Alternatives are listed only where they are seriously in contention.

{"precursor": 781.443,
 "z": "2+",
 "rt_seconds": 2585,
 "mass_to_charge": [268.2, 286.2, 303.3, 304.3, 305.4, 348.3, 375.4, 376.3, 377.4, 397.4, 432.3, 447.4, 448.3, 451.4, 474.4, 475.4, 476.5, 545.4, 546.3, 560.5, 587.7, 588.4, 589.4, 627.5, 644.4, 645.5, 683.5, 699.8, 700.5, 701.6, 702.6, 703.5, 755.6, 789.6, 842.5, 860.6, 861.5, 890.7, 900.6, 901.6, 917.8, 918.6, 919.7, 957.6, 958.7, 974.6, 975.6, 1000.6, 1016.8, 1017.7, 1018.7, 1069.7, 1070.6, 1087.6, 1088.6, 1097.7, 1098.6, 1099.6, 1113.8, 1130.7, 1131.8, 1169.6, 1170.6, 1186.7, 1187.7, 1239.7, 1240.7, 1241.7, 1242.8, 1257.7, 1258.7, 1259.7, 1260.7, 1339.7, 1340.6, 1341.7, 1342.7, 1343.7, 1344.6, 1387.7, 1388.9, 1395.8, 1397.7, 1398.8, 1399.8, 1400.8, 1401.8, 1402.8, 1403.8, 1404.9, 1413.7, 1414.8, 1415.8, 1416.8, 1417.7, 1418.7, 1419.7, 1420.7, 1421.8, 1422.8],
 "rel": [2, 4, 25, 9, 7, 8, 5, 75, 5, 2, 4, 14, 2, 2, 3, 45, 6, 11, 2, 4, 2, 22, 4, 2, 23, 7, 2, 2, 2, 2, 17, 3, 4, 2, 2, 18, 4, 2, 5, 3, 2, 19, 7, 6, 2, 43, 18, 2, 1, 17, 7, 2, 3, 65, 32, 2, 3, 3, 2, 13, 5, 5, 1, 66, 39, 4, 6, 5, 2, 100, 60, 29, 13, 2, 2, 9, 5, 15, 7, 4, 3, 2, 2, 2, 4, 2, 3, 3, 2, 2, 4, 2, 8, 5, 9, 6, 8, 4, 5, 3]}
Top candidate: [iTRAQ8plex]-AVLNSEVLEQR - almost certain
Calculated monoisotopic mass: 1560.8778 Da; Order not shown by the fragments: none
Assignments: 286.2 -> y2-NH3+, 303.3 -> y2+, 348.3 -> a1+, 376.3 -> b1+, 377.4 -> b1+ isotope, 432.3 -> y3+, 447.4 -> a2+, 475.4 -> b2+, 476.5 -> b2+ isotope, 545.4 -> y4+, 546.3 -> y4+ isotope, 560.5 -> a3+, 588.4 -> b3+, 589.4 -> b3+ isotope, 644.4 -> y5+, 645.5 -> y5+ isotope, 702.6 -> b4+, 703.5 -> b4+ isotope, 789.6 -> b5+, 860.6 -> y7+, 861.5 -> y7+ isotope, 900.6 -> b6-H2O+, 918.6 -> b6+, 919.7 -> b6+ isotope, 974.6 -> y8+, 975.6 -> y8+ isotope, 1017.7 -> b7+, 1018.7 -> b7+ isotope, 1070.6 -> y9-NH3+, 1087.6 -> y9+, 1088.6 -> y9+ isotope, 1130.7 -> b8+, 1131.8 -> b8+ isotope, 1169.6 -> y10-NH3+, 1170.6 -> y10-NH3+ isotope, 1186.7 -> y10+, 1187.7 -> y10+ isotope, 1387.7 -> b10+, 1388.9 -> b10+ isotope

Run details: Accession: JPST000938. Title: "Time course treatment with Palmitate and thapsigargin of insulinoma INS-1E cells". The biological source of the sample is Rattus rattus. Sample conditions: material: INS-1E insulinoma cells; strain: INS-1E. Protein digestion was performed with trypsin. Spectra from LTQ Orbitrap Velos, fragmentation method CID. Fragments were measured at unit resolution, so match them within 0.5 m/z.